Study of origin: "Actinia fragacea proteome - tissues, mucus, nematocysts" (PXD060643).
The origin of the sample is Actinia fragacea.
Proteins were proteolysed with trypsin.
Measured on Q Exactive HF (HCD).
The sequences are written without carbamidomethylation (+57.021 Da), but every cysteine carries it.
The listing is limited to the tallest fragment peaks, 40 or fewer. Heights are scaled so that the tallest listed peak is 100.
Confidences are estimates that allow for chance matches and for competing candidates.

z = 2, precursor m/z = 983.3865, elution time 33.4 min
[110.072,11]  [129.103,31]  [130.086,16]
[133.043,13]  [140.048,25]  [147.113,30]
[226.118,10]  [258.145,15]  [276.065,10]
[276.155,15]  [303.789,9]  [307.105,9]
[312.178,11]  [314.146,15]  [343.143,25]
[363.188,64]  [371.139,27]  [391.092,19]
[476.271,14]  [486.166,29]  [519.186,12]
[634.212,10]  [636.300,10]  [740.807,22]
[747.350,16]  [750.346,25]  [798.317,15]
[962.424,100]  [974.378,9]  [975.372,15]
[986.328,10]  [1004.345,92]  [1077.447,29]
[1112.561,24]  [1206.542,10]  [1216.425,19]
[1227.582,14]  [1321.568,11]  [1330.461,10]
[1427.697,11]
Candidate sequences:
  CN(-nh3)IDCDKDPDNCISEK - 0.75
Measured neutral mass: 1964.758 Da
Explained peaks:
[110.072,11][?]  [129.103,31][y1-H2O]  [130.086,16][y1-NH3]
[133.043,13][a1]  [140.048,25][?]  [147.113,30][y1]
[226.118,10][?]  [258.145,15][y2-H2O]  [276.065,10][int(DC)]
[276.155,15][y2]  [303.789,9][?]  [307.105,9][?]
[312.178,11][?]  [314.146,15][?]  [343.143,25][a3]
[363.188,64][y3]  [371.139,27][b3]  [391.092,19][int(DCD)]
[476.271,14][y4]  [486.166,29][b4]  [519.186,12][int(DCDK)]
[634.212,10][?]  [636.300,10][y5]  [740.807,22][y12(2+)]
[747.350,16][?]  [750.346,25][y6]  [798.317,15][y13(2+)]
[962.424,100][y8]  [974.378,9][precursor-H2O(2+)]  [975.372,15][?]
[986.328,10][b8-H2O]  [1004.345,92][b8]  [1077.447,29][y9]
[1112.561,24][?]  [1206.542,10][?]  [1216.425,19][b10]
[1227.582,14][?]  [1321.568,11][?]  [1330.461,10][b11]
[1427.697,11][?]